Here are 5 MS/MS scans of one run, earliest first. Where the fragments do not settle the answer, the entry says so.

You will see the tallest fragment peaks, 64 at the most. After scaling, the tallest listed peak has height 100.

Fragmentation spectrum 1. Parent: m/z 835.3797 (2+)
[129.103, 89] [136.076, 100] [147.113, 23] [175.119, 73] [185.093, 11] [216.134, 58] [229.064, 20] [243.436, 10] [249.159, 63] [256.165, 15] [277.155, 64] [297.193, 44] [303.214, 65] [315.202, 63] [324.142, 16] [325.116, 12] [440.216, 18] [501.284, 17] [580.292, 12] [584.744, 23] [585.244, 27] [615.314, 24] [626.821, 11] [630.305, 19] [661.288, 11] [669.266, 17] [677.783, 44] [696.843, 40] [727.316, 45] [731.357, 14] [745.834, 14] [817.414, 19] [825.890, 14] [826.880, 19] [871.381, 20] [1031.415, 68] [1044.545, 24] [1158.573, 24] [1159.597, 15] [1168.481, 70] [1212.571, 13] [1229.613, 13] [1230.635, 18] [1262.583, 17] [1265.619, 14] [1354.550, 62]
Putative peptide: SKVWHC[Carbamidomethyl]NFC[Carbamidomethyl]FQR at M+1 (very high)
Theoretical neutral mass: 1667.7449 Da; Explained intensity: 44%; Protein: Protein transport protein SEC23 (NEMVEDRAFT_v1g187740, A7SB00); Residues: 80-91; Measured neutral mass: 1668.745 Da (M+1 peak); Order taken from the database: S1-K2, N7-Q11
What each peak is:
[129.103, 89](unassigned) [136.076, 100](unassigned) [147.113, 23](unassigned) [175.119, 73](y1) [185.093, 11](unassigned) [216.134, 58](b2) [229.064, 20](unassigned) [243.436, 10](unassigned) [249.159, 63](unassigned) [256.165, 15](unassigned) [277.155, 64](unassigned) [297.193, 44](b3-H2O) [303.214, 65](unassigned) [315.202, 63](b3) [324.142, 16](unassigned) [325.116, 12](unassigned) [440.216, 18](unassigned) [501.284, 17](b4) [580.292, 12](unassigned) [584.744, 23](y8^2) [585.244, 27](y8^2 13C) [615.314, 24](unassigned) [626.821, 11](unassigned) [630.305, 19](unassigned) [661.288, 11](unassigned) [669.266, 17](y9-NH3^2) [677.783, 44](y9^2) [696.843, 40](unassigned) [727.316, 45](y10^2) [731.357, 14](unassigned) [745.834, 14](unassigned) [817.414, 19](unassigned) [825.890, 14](parent-H2O^2) [826.880, 19](unassigned) [871.381, 20](y6) [1031.415, 68](y7) [1044.545, 24](unassigned) [1158.573, 24](unassigned) [1159.597, 15](unassigned) [1168.481, 70](y8) [1212.571, 13](unassigned) [1229.613, 13](unassigned) [1230.635, 18](unassigned) [1262.583, 17](unassigned) [1265.619, 14](unassigned) [1354.550, 62](y9)

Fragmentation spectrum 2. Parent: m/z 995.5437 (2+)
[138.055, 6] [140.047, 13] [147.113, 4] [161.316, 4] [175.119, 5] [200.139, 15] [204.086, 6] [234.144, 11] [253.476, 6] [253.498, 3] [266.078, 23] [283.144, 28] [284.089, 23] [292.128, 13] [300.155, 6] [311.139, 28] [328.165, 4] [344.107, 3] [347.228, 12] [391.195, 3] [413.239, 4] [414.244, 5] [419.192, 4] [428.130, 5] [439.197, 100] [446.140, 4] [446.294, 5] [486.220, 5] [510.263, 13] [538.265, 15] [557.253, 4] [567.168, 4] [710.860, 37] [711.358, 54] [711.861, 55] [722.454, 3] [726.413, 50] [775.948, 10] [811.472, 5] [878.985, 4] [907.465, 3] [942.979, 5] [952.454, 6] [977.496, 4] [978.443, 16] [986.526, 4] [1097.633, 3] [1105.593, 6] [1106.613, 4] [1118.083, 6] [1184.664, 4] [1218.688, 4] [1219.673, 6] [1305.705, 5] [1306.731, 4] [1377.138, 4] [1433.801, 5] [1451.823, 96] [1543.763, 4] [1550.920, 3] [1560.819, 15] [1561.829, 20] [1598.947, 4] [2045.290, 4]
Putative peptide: FYQVPGLSTGKHEVVLSK at M+1 (very high)
Theoretical neutral mass: 1988.0731 Da; Explained intensity: 47%; Protein: Phosphoribosylformylglycinamidine synthase (NEMVEDRAFT_v1g79992, A7RFF5); Residues: 8-25; Measured neutral mass: 1989.073 Da (M+1 peak); Order taken from the database: F1-Y2, P5-L7, T9-K11, H12-V14
What each peak is:
[138.055, 6](unassigned) [140.047, 13](unassigned) [147.113, 4](y1) [161.316, 4](unassigned) [175.119, 5](unassigned) [200.139, 15](unassigned) [204.086, 6](unassigned) [234.144, 11](y2) [253.476, 6](unassigned) [253.498, 3](unassigned) [266.078, 23](unassigned) [283.144, 28](a2) [284.089, 23](unassigned) [292.128, 13](internal YQ) [300.155, 6](unassigned) [311.139, 28](b2) [328.165, 4](unassigned) [344.107, 3](unassigned) [347.228, 12](y3) [391.195, 3](internal YQV) [413.239, 4](unassigned) [414.244, 5](unassigned) [419.192, 4](unassigned) [428.130, 5](unassigned) [439.197, 100](b3) [446.140, 4](unassigned) [446.294, 5](y4) [486.220, 5](unassigned) [510.263, 13](unassigned) [538.265, 15](b4) [557.253, 4](unassigned) [567.168, 4](unassigned) [710.860, 37](unassigned) [711.358, 54](unassigned) [711.861, 55](unassigned) [722.454, 3](unassigned) [726.413, 50](y14^2) [775.948, 10](y15^2) [811.472, 5](y7) [878.985, 4](unassigned) [907.465, 3](unassigned) [942.979, 5](unassigned) [952.454, 6](unassigned) [977.496, 4](unassigned) [978.443, 16](unassigned) [986.526, 4](parent-NH3^2) [1097.633, 3](y10) [1105.593, 6](unassigned) [1106.613, 4](unassigned) [1118.083, 6](unassigned) [1184.664, 4](y11) [1218.688, 4](unassigned) [1219.673, 6](unassigned) [1305.705, 5](unassigned) [1306.731, 4](unassigned) [1377.138, 4](unassigned) [1433.801, 5](y14-H2O) [1451.823, 96](y14) [1543.763, 4](unassigned) [1550.920, 3](unassigned) [1560.819, 15](unassigned) [1561.829, 20](unassigned) [1598.947, 4](unassigned) [2045.290, 4](unassigned)

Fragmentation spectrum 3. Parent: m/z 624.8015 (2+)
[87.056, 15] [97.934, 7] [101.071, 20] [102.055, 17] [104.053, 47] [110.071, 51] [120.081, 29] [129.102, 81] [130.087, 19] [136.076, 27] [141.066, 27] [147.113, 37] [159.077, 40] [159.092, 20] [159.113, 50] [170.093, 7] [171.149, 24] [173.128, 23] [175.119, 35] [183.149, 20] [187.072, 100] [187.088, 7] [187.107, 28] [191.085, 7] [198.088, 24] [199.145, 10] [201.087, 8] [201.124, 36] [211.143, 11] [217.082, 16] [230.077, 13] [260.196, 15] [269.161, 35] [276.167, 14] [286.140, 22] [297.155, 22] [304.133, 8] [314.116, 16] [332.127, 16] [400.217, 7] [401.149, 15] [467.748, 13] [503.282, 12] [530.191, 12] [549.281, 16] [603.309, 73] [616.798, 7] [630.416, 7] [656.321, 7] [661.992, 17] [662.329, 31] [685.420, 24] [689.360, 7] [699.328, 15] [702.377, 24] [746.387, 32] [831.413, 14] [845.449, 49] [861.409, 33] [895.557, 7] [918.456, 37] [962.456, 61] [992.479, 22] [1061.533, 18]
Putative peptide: GEVTDGWNEIK at M+1 (very high)
Theoretical neutral mass: 1246.5830 Da; Explained intensity: 34%; Protein: ADF-H domain-containing protein (NEMVEDRAFT_v1g236923, A7S4X7); Residues: 8-18; Measured neutral mass: 1247.588 Da (M+1 peak); Order taken from the database: G1-E2, N8-E9
What each peak is:
[87.056, 15](immonium N) [97.934, 7](unassigned) [101.071, 20](unassigned) [102.055, 17](immonium E) [104.053, 47](unassigned) [110.071, 51](unassigned) [120.081, 29](unassigned) [129.102, 81](y1-H2O) [130.087, 19](y1-NH3) [136.076, 27](unassigned) [141.066, 27](unassigned) [147.113, 37](y1) [159.077, 40](a2) [159.092, 20](immonium W) [159.113, 50](unassigned) [170.093, 7](unassigned) [171.149, 24](unassigned) [173.128, 23](unassigned) [175.119, 35](unassigned) [183.149, 20](unassigned) [187.072, 100](b2) [187.088, 7](unassigned) [187.107, 28](unassigned) [191.085, 7](unassigned) [198.088, 24](unassigned) [199.145, 10](unassigned) [201.087, 8](unassigned) [201.124, 36](unassigned) [211.143, 11](unassigned) [217.082, 16](unassigned) [230.077, 13](unassigned) [260.196, 15](y2) [269.161, 35](unassigned) [276.167, 14](unassigned) [286.140, 22](b3) [297.155, 22](unassigned) [304.133, 8](unassigned) [314.116, 16](unassigned) [332.127, 16](unassigned) [400.217, 7](unassigned) [401.149, 15](unassigned) [467.748, 13](unassigned) [503.282, 12](y4) [530.191, 12](unassigned) [549.281, 16](unassigned) [603.309, 73](unassigned) [616.798, 7](unassigned) [630.416, 7](unassigned) [656.321, 7](unassigned) [661.992, 17](unassigned) [662.329, 31](unassigned) [685.420, 24](unassigned) [689.360, 7](y5) [699.328, 15](unassigned) [702.377, 24](unassigned) [746.387, 32](y6) [831.413, 14](unassigned) [845.449, 49](unassigned) [861.409, 33](y7) [895.557, 7](unassigned) [918.456, 37](unassigned) [962.456, 61](y8) [992.479, 22](unassigned) [1061.533, 18](y9)

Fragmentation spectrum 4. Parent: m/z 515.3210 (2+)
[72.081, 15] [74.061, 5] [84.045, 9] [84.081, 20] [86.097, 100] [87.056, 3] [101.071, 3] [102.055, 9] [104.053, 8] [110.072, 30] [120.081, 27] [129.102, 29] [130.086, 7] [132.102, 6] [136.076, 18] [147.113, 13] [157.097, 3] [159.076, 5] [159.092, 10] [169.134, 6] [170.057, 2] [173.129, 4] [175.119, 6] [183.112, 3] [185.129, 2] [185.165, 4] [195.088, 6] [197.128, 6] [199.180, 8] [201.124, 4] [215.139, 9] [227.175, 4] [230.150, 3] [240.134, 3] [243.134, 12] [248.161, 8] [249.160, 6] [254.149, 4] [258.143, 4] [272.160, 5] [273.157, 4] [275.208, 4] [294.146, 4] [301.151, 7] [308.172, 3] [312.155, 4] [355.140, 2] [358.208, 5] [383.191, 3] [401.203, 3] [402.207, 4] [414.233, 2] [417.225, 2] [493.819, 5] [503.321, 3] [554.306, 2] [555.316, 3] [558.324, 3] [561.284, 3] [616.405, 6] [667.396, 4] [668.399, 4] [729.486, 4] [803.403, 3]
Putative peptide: [Carbamyl]-SGLLLVEKK (moderate)
Measured neutral mass: 1028.627 Da
What each peak is:
[72.081, 15](immonium V) [74.061, 5](unassigned) [84.045, 9](immonium E-H2O) [84.081, 20](immonium K-NH3) [86.097, 100](immonium L/I) [87.056, 3](unassigned) [101.071, 3](unassigned) [102.055, 9](immonium E) [104.053, 8](unassigned) [110.072, 30](unassigned) [120.081, 27](unassigned) [129.102, 29](y1-H2O) [130.086, 7](y1-NH3) [132.102, 6](unassigned) [136.076, 18](unassigned) [147.113, 13](y1) [157.097, 3](unassigned) [159.076, 5](unassigned) [159.092, 10](unassigned) [169.134, 6](unassigned) [170.057, 2](b2-H2O) [173.129, 4](unassigned) [175.119, 6](unassigned) [183.112, 3](unassigned) [185.129, 2](unassigned) [185.165, 4](unassigned) [195.088, 6](unassigned) [197.128, 6](unassigned) [199.180, 8](unassigned) [201.124, 4](unassigned) [215.139, 9](unassigned) [227.175, 4](unassigned) [230.150, 3](unassigned) [240.134, 3](unassigned) [243.134, 12](unassigned) [248.161, 8](unassigned) [249.160, 6](unassigned) [254.149, 4](unassigned) [258.143, 4](unassigned) [272.160, 5](unassigned) [273.157, 4](a3) [275.208, 4](y2) [294.146, 4](unassigned) [301.151, 7](b3) [308.172, 3](unassigned) [312.155, 4](unassigned) [355.140, 2](unassigned) [358.208, 5](unassigned) [383.191, 3](unassigned) [401.203, 3](unassigned) [402.207, 4](unassigned) [414.233, 2](b4) [417.225, 2](unassigned) [493.819, 5](unassigned) [503.321, 3](y4) [554.306, 2](unassigned) [555.316, 3](unassigned) [558.324, 3](unassigned) [561.284, 3](unassigned) [616.405, 6](y5) [667.396, 4](unassigned) [668.399, 4](unassigned) [729.486, 4](y6) [803.403, 3](unassigned)

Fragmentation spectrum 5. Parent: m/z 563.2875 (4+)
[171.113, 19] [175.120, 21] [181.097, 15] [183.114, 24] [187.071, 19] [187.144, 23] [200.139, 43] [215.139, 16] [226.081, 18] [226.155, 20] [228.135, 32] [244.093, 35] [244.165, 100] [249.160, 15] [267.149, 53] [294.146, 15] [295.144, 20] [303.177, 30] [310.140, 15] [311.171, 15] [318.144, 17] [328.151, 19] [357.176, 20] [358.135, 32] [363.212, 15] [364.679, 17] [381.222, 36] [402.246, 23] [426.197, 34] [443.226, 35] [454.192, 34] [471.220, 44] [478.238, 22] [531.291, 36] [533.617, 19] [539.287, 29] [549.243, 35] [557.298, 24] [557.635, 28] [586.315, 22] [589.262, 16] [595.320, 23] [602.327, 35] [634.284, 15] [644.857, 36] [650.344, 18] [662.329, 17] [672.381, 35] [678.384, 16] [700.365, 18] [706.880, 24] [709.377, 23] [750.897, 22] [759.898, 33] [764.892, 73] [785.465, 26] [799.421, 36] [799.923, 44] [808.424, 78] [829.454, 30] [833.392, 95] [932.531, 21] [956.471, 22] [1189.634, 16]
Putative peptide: GGENIYPTEVEQFLYKHPK at M+1 (very high)
Theoretical neutral mass: 2248.1164 Da; Explained intensity: 53%; Protein: Medium-chain acyl-CoA ligase ACSF2, mitochondrial (NEMVEDRAFT_v1g237955, A7RFX5); Residues: 545-563; Measured neutral mass: 2249.121 Da (M+1 peak); Order taken from the database: G1-E3, E11-Q12, Y15-K16, P18-K19
What each peak is:
[171.113, 19](unassigned) [175.120, 21](unassigned) [181.097, 15](unassigned) [183.114, 24](unassigned) [187.071, 19](internal GE) [187.144, 23](unassigned) [200.139, 43](internal NI-CO) [215.139, 16](unassigned) [226.081, 18](b3-H2O) [226.155, 20](y2-H2O) [228.135, 32](internal NI) [244.093, 35](b3) [244.165, 100](y2) [249.160, 15](unassigned) [267.149, 53](unassigned) [294.146, 15](unassigned) [295.144, 20](unassigned) [303.177, 30](unassigned) [310.140, 15](internal PTE-H2O) [311.171, 15](unassigned) [318.144, 17](unassigned) [328.151, 19](internal PTE) [357.176, 20](internal ENI) [358.135, 32](b4) [363.212, 15](y3-H2O) [364.679, 17](unassigned) [381.222, 36](y3) [402.246, 23](unassigned) [426.197, 34](unassigned) [443.226, 35](a5) [454.192, 34](b5-NH3) [471.220, 44](b5) [478.238, 22](unassigned) [531.291, 36](unassigned) [533.617, 19](unassigned) [539.287, 29](y13^3) [549.243, 35](unassigned) [557.298, 24](unassigned) [557.635, 28](unassigned) [586.315, 22](y9-H2O^2) [589.262, 16](unassigned) [595.320, 23](y9^2) [602.327, 35](unassigned) [634.284, 15](b6) [644.857, 36](y10^2) [650.344, 18](unassigned) [662.329, 17](unassigned) [672.381, 35](y5) [678.384, 16](unassigned) [700.365, 18](y11-H2O^2) [706.880, 24](unassigned) [709.377, 23](y11^2) [750.897, 22](y12-H2O^2) [759.898, 33](y12^2) [764.892, 73](unassigned) [785.465, 26](y6) [799.421, 36](y13-H2O^2) [799.923, 44](y13-NH3^2) [808.424, 78](y13^2) [829.454, 30](unassigned) [833.392, 95](unassigned) [932.531, 21](y7) [956.471, 22](unassigned) [1189.634, 16](y9)

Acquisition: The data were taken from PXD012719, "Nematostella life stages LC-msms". The sample was obtained from Nematostella vectensis. Digest: trypsin. MS/MS on Q Exactive, fragmentation by HCD.